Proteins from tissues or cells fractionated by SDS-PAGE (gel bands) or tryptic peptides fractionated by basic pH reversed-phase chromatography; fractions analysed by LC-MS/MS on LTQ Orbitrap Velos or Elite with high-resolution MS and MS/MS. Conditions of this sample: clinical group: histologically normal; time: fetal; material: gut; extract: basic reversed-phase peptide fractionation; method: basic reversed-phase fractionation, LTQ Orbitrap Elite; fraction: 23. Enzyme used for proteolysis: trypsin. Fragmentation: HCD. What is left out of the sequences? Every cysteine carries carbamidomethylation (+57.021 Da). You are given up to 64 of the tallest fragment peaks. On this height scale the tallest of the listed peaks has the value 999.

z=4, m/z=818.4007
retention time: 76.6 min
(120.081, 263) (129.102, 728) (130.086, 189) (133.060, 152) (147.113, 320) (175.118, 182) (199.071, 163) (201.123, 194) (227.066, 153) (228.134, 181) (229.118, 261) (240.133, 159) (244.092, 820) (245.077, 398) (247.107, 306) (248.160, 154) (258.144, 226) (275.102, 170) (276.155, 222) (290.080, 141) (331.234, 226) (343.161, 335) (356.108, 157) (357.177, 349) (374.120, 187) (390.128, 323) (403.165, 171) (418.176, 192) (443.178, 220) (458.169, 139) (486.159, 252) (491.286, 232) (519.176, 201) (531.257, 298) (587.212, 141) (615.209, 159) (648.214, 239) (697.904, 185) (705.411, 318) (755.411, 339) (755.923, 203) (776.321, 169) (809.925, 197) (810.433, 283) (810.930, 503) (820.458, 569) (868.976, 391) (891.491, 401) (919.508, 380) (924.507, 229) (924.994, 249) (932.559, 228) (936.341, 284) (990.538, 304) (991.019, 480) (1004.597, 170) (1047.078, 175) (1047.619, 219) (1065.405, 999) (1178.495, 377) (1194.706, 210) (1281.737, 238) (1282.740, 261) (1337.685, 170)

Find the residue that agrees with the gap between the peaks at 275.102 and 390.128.
Between the peaks lies a gap of 115.026, matching aspartate (D), for which the residue mass is 115.027.

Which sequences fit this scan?
  [Gln->pyro-Glu]-QYDEEKCELLDQVQDLSFKVDTLSKEK | 0.99

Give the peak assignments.
y1 +K at 147.113, y2 +E at 276.155, y4 +SK at 491.286, y6 +TL at 705.411, y8 +VD at 919.508, y9 +K at 1047.619, y12++ +LSF at 697.904, y13++ +D at 755.411, y15++ +VQ at 868.976, y18++ +LDQ at 1047.078, b2 +[Gln->pyro-Glu]-QY at 275.102, b3 +D at 390.128, b4 +E at 519.176, b5 +E at 648.214, b6 +K at 776.321, b7 +C at 936.341, y1-H2O at 129.102, y1-NH3 at 130.086, y2-H2O at 258.144, y14-H2O++ at 810.433, y14-NH3++ at 810.930, y16-NH3++ at 924.507, a2 at 247.107, DQV internal at 343.161, DEE-H2O internal at 356.108, LDQ internal at 357.177, DEE internal at 374.120, CEL internal at 403.165, EKC internal at 418.176, KCEL internal at 531.257, immonium F at 120.081

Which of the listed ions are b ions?
b2, b3, b4, b5, b6 and b7.

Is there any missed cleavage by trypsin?
3, C-terminal to K6, K19 and K25.